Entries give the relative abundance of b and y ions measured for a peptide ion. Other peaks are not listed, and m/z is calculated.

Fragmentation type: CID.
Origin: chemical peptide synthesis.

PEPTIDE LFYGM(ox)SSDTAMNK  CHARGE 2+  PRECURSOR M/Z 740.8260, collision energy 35
261.156, 35 (y2)
392.196, 19 (y3)
424.223, 8 (b3)
463.233, 19 (y4)
481.245, 6 (b4)
500.707, 8 (y9^2+)
529.218, 4 (y10^2+)
564.281, 35 (y5)
628.280, 17 (b5)
679.308, 19 (y6)
684.284, 33 (y12^2+)
715.312, 8 (b6)
766.340, 31 (y7)
802.344, 4 (b7)
853.372, 65 (y8)
917.371, 15 (b8)
1000.407, 29 (y9)
1018.419, 8 (b9)
1057.429, 90 (y10)
1089.456, 15 (b10)
1220.496, 100 (b11)
1334.539, 10 (b12)

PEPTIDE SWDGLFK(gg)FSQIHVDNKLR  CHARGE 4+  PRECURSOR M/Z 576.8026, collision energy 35
265.674, 3 (y4^2+)
274.119, 8 (b2)
389.146, 2 (b3)
441.251, 2 (y7^2+)
452.918, 2 (y11^3+)
474.732, 1 (b7^2+)
497.793, 3 (y8^2+)
533.630, 11 (y12^3+)
548.267, 3 (b8^2+)
553.947, 1 (b13^3+)
559.251, 2 (b5)
561.823, 3 (y9^2+)
582.653, 6 (y13^3+)
605.339, 9 (y10^2+)
620.348, 4 (y14^3+)
639.355, 22 (y15^3+)
645.368, 1 (y5)
677.697, 100 (y16^3+)
678.873, 30 (y11^2+)
706.320, 1 (b6)
739.724, 5 (y17^3+)
744.436, 1 (y6)
799.942, 4 (y12^2+)
873.476, 2 (y13^2+)
887.931, 4 (b14^2+)

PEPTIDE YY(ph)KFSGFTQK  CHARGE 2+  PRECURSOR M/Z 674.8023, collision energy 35
275.171, 7 (y2)
290.658, 3 (y5^2+)
334.174, 5 (y6^2+)
376.219, 28 (y3)
407.100, 86 (b2)
407.708, 7 (y7^2+)
413.662, 1 (b6^2+)
471.756, 10 (y8^2+)
487.196, 1 (b7^2+)
523.287, 11 (y4)
535.195, 54 (b3)
580.309, 51 (y5)
593.271, 30 (y9^2+)
601.750, 10 (b9^2+)
667.341, 81 (y6)
682.264, 20 (b4)
769.296, 20 (b5)
814.409, 100 (y7)
826.317, 9 (b6)
942.504, 87 (y8)
973.386, 25 (b7)
1074.433, 7 (b8)
1185.534, 8 (y9)
1202.492, 23 (b9)

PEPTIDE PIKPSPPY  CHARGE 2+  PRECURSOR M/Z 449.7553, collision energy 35
182.081, 1 (y1)
211.144, 29 (b2)
279.134, 55 (y2)
310.692, 10 (b6^2+)
339.239, 17 (b3)
344.687, 4 (y6^2+)
359.218, 59 (b7^2+)
376.187, 83 (y3)
401.229, 1 (y7^2+)
436.292, 13 (b4)
463.219, 4 (y4)
523.324, 21 (b5)
560.271, 34 (y5)
620.377, 24 (b6)
688.366, 100 (y6)
801.451, 22 (y7)

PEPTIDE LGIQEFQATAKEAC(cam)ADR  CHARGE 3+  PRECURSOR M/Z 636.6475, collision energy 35
284.197, 4 (b3)
361.183, 1 (y3)
412.255, 6 (b4)
425.198, 3 (y7^2+)
460.716, 3 (y8^2+)
511.240, 6 (y9^2+)
521.214, 5 (y4)
541.298, 7 (b5)
546.759, 6 (y10^2+)
592.251, 6 (y5)
594.325, 4 (b11^2+)
610.788, 6 (y11^2+)
658.846, 2 (b12^2+)
684.322, 27 (y12^2+)
688.366, 2 (b6)
694.364, 1 (b13^2+)
721.293, 6 (y6)
748.844, 44 (y13^2+)
812.873, 100 (y14^2+)
816.425, 4 (b7)
849.388, 2 (y7)
867.412, 5 (b16^2+)
869.415, 14 (y15^2+)
887.462, 2 (b8)
897.926, 47 (y16^2+)
920.425, 3 (y8)
1059.547, 1 (b10)

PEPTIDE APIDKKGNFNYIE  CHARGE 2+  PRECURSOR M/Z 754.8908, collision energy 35
261.145, 2 (y2)
282.181, 3 (b3)
397.208, 16 (b4)
424.208, 2 (y3)
486.269, 1 (b9^2+)
525.303, 7 (b5)
538.251, 3 (y4)
543.291, 6 (b10^2+)
556.790, 3 (y9^2+)
614.304, 7 (y10^2+)
624.822, 40 (b11^2+)
653.398, 6 (b6)
670.846, 6 (y11^2+)
681.364, 100 (b12^2+)
710.420, 7 (b7)
719.372, 14 (y12^2+)
824.462, 6 (b8)
856.384, 2 (y7)
971.531, 12 (b9)
984.479, 11 (y8)
1085.574, 10 (b10)
1112.573, 19 (y9)
1227.600, 11 (y10)
1248.637, 4 (b11)
1340.684, 4 (y11)

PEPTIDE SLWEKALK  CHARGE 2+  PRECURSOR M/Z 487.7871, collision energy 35
147.113, 3 (y1)
201.123, 12 (b2)
260.197, 3 (y2)
331.234, 8 (y3)
387.729, 100 (y6^2+)
444.271, 14 (y7^2+)
459.329, 14 (y4)
516.245, 5 (b4)
588.372, 26 (y5)
644.340, 1 (b5)
715.377, 5 (b6)
774.451, 73 (y6)
828.461, 11 (b7)

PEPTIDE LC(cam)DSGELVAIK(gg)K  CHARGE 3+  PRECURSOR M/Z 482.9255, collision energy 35
147.113, 1 (y1)
251.671, 1 (y3^2+)
274.122, 4 (b2)
287.190, 10 (y4^2+)
336.724, 20 (y5^2+)
389.251, 21 (y2)
393.266, 8 (y6^2+)
457.787, 4 (y7^2+)
476.181, 3 (b4)
502.335, 46 (y3)
529.814, 4 (y9^2+)
533.202, 2 (b5)
573.372, 100 (y4)
587.327, 15 (y10^2+)
650.832, 6 (b11^2+)
662.245, 21 (b6)
667.343, 16 (y11^2+)
672.440, 19 (y5)
775.329, 57 (b7)
785.524, 1 (y6)
874.398, 8 (b8)
945.435, 4 (b9)

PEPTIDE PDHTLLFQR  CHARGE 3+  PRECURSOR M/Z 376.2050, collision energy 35
175.119, 4 (y1)
226.100, 26 (b4^2+)
282.642, 46 (b5^2+)
303.178, 30 (y2)
339.184, 35 (b6^2+)
350.146, 7 (b3)
389.235, 5 (y6^2+)
412.719, 4 (b7^2+)
450.246, 100 (y3)
451.194, 40 (b4)
515.277, 5 (y8^2+)
563.330, 73 (y4)
564.278, 54 (b5)
676.414, 2 (y5)
677.362, 8 (b6)

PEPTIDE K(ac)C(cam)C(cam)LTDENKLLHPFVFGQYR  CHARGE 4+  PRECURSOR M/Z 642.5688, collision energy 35
246.091, 3 (b3^2+)
302.633, 1 (b4^2+)
331.143, 9 (b2)
335.669, 1 (y5^2+)
338.182, 2 (y2)
353.157, 2 (b5^2+)
397.843, 1 (b9^3+)
458.737, 1 (y7^2+)
466.241, 3 (y3)
475.191, 2 (b7^2+)
491.174, 9 (b3)
502.286, 2 (y12^3+)
507.264, 70 (y8^2+)
518.918, 8 (b12^3+)
523.262, 22 (y4)
532.213, 2 (b8^2+)
540.300, 15 (y13^3+)
551.269, 4 (b13^3+)
575.793, 6 (y9^2+)
583.314, 10 (y14^3+)
596.260, 3 (b9^2+)
600.292, 23 (b14^3+)
604.258, 12 (b4)
621.656, 11 (y15^3+)
632.335, 5 (y10^2+)
633.315, 43 (b15^3+)
652.802, 3 (b10^2+)
655.339, 6 (y16^3+)
670.331, 52 (y5)
682.338, 4 (b16^3+)
688.877, 14 (y11^2+)
693.034, 10 (y17^3+)
701.345, 3 (b17^3+)
705.306, 4 (b5)
709.344, 5 (b11^2+)
744.031, 2 (b18^3+)
746.377, 59 (y18^3+)
752.925, 6 (y12^2+)
769.399, 70 (y6)
777.874, 100 (b12^2+)
798.385, 3 (b19^3+)
799.721, 33 (y19^3+)
809.946, 10 (y13^2+)
820.333, 14 (b6)
826.400, 3 (b13^2+)
874.468, 3 (y14^2+)
899.934, 3 (b14^2+)
916.468, 12 (y7)
931.981, 7 (y15^2+)
949.375, 8 (b7)
982.505, 7 (y16^2+)
1013.520, 17 (y8)
1023.003, 1 (b16^2+)
1039.047, 1 (y17^2+)
1063.418, 2 (b8)
1115.543, 1 (b18^2+)
1150.579, 2 (y9)
1417.681, 4 (b11)

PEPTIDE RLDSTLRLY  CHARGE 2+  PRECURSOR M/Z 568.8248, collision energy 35
182.081, 3 (y1)
270.192, 7 (b2)
287.153, 3 (b5^2+)
295.165, 4 (y2)
385.219, 84 (b3)
421.746, 72 (b7^2+)
434.232, 6 (y7^2+)
451.266, 2 (y3)
472.251, 3 (b4)
478.288, 28 (b8^2+)
573.299, 7 (b5)
665.398, 3 (y5)
686.383, 12 (b6)
752.430, 100 (y6)
867.457, 15 (y7)
980.541, 10 (y8)

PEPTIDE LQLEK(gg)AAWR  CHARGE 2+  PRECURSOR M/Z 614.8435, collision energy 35
175.119, 10 (y1)
242.150, 45 (b2)
355.234, 15 (b3)
361.198, 37 (y2)
363.711, 1 (b5^2+)
373.209, 8 (y5^2+)
399.229, 2 (b6^2+)
432.235, 27 (y3)
434.748, 3 (b7^2+)
437.730, 1 (y6^2+)
484.277, 11 (b4)
494.272, 40 (y7^2+)
503.272, 35 (y4)
527.788, 6 (b8^2+)
558.301, 61 (y8^2+)
726.414, 14 (b5)
745.410, 34 (y5)
797.452, 14 (b6)
868.489, 25 (b7)
874.453, 43 (y6)
987.537, 100 (y7)
1054.568, 15 (b8)